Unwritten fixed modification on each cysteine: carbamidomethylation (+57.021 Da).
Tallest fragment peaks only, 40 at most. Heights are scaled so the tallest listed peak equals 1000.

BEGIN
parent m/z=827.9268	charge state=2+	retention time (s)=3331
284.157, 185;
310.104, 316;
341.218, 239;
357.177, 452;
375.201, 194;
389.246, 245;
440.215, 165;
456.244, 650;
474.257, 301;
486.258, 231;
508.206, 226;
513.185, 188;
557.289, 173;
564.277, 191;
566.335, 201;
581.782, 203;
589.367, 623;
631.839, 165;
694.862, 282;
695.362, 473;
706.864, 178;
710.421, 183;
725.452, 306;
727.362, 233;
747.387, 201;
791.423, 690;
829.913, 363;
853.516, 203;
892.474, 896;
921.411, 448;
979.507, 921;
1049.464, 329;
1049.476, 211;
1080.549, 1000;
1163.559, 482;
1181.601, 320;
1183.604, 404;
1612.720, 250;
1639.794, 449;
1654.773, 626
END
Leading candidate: ATTTVTTSTSDSITLR (confidence 90%)
Modified residues: none | Calculated monoisotopic mass: 1653.8421 Da | Precursor mass error: -1.8 ppm | Matched intensity: 43% | Bonds covered: 6 of 15 | Precursor neutral mass: 1653.839 Da
Ion assignments: 589.367: y5 | 791.423: y7 | 892.474: y8 | 979.507: y9 | 1080.549: y10 | 1181.601: y11 | 474.257: b5 | 631.839: y12-H2O(2+) | 357.177: b4-H2O | 456.244: b5-H2O | 557.289: b6-H2O

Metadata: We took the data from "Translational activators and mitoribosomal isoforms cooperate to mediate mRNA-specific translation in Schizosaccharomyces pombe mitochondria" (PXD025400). Species: Schizosaccharomyces pombe 927. Anti-cMyc immunoprecipitation from mitochondria (Mg2+), short SDS-PAGE migration, Coomassie staining, in-gel trypsin digestion; nanoElute C18 Aurora column 100 min gradient, timsTOF Pro PASEF DDA, m/z 100-1700. Recorded for this sample: material: mitochondria; extract: anti-cMyc immunoprecipitate. Protease: trypsin. MS used: timsTOF Pro.